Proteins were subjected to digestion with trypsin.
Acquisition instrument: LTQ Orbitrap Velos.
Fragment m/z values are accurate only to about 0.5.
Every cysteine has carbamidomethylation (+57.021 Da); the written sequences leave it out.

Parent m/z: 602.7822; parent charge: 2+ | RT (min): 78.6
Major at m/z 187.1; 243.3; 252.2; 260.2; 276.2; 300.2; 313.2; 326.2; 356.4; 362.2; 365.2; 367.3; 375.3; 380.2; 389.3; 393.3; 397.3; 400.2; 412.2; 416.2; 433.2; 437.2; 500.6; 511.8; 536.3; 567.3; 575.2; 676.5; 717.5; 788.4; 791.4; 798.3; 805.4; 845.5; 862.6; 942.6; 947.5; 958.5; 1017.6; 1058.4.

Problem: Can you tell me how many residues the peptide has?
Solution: The peptide is 9 residues long.

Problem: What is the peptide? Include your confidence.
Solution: MMHETWLEK 0.99

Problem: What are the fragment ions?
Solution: 276.2 [y2] | 389.3 [y3] | 575.2 [y4] | 676.5 [y5] | 805.4 [y6] | 942.6 [y7] | 400.2 [b3] | 1058.4 [b8]

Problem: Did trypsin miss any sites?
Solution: The peptide contains none.